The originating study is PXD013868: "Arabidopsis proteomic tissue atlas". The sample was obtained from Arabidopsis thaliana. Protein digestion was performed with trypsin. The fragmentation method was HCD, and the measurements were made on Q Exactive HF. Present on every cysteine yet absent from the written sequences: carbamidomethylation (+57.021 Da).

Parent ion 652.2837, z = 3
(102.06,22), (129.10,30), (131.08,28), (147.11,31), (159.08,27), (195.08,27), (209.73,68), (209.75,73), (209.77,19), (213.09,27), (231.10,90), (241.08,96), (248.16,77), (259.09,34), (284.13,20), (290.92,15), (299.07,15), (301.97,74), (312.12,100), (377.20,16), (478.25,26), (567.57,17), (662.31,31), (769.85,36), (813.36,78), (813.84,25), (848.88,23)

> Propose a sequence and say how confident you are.
EEASSQEESKENETETK
Posterior probability: 99%

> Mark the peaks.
{"147.11": "y1", "248.16": "y2", "377.20": "y3", "478.25": "y4", "662.31": "y11++", "769.85": "y13++", "813.36": "y14++", "848.88": "y15++", "259.09": "b2", "129.10": "y1-H2O", "241.08": "b2-H2O", "312.12": "b3-H2O", "102.06": "a1", "231.10": "a2", "131.08": "int. AS-CO", "159.08": "int. AS"}

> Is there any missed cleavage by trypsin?
Cleavage was missed after K10, for a total of 1.